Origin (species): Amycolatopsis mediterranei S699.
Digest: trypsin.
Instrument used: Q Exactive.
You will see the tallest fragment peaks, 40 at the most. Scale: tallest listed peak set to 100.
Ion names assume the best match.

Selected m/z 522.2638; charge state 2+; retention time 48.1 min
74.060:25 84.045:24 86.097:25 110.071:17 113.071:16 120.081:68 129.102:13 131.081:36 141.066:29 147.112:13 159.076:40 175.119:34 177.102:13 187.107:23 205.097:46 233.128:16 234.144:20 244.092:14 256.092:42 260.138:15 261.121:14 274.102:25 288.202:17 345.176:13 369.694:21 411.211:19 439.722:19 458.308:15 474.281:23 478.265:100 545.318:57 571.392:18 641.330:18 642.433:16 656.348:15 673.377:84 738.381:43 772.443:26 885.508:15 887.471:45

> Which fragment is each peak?
y1 = 147.11 | y2 = 234.14 | y4 = 478.27 | y5 = 641.33 | y6 = 738.38 | y6++ = 369.69 | b2 = 205.10 | y1-H2O = 129.10 | y7-H2O++ = 411.21 | y8-H2O++ = 439.72 | a2 = 177.10 | imm(T) = 74.06 | imm(F) = 120.08

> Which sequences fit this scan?
1. FGTPYPFSK: near certain

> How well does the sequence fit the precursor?
The calculated value is m/z 522.2635, and the resulting error is +0.6 ppm.

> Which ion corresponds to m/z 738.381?
The peak at m/z 738.381 is y6: the last 6 residues (PYPFSK), charge 1+.